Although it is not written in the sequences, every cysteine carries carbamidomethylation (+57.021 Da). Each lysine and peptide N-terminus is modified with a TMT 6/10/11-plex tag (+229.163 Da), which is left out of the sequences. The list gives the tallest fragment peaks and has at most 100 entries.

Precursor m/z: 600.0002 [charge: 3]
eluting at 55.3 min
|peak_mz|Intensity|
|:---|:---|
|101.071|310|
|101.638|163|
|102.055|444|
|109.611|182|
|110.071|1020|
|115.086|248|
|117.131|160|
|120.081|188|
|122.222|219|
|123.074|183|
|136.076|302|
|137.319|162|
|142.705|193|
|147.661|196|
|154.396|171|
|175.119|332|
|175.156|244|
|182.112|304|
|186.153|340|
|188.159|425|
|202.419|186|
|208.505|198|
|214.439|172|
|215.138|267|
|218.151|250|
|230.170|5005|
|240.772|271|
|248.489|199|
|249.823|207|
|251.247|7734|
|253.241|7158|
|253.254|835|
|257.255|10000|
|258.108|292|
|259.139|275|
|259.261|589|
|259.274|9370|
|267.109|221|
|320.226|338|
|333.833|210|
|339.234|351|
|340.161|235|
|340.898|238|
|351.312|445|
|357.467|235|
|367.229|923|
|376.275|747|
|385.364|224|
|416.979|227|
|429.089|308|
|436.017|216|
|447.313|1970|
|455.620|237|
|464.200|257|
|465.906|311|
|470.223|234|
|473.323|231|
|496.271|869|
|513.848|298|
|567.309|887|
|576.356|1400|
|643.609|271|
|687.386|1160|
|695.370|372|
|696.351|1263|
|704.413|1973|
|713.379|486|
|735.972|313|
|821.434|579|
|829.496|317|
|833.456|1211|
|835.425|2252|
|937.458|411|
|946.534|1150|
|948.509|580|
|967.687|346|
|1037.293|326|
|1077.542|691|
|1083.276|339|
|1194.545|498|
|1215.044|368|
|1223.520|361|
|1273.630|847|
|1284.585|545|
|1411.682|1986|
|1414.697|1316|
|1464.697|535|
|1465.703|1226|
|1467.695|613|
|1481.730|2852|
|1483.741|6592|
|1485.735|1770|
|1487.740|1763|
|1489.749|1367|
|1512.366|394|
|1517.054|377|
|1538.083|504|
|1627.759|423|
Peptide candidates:
1) HEAERLEQEAK: confident, 99%
Mods: only the fixed ones | Elemental formula: C71[13C]8H130N20[15N]2O25 | Error: +0.1 ppm | Backbone bonds with an ion: 10 of 10 | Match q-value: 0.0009 | Neutral mass: 1796.979 Da | Stretches of unproven order: none
Fragment assignments: {"101.071": "imm Q", "102.055": "imm E", "110.071": "imm H", "230.170": "cleaved tag", "339.234": "a1", "367.229": "b1", "376.275": "y1", "447.313": "y2", "496.271": "b2", "567.309": "b3", "576.356": "y3", "687.386": "y4-NH3", "696.351": "b4", "704.413": "y4", "833.456": "y5", "835.425": "b5-NH3", "946.534": "y6", "948.509": "b6-NH3"}

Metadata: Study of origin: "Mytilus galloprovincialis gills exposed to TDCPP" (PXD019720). The specimen is from Mytilus galloprovincialis. Mediterranean mussels were exposed for 7 and 28 days to seawater (control), an acetone solvent control, or 10 µg/L of the flame retardant TDCPP, and their gill proteomes were compared. Gill protein pools from the six treatments were labelled with TMT 6-plex, with one pool per treatment in each of three multiplexed experiments. Each experiment was split into eight high-pH reversed-phase fractions. Conditions of this sample: run type: fraction series; material: gills; mixed conditions: control, solvent control (acetone) and TDCPP 10 µg/L at 7 and 28 days; extract: high pH reversed-phase peptide fraction; fraction: fraction 1. The peptides result from digestion with trypsin. Measurements were performed with LTQ Orbitrap Elite as the instrument.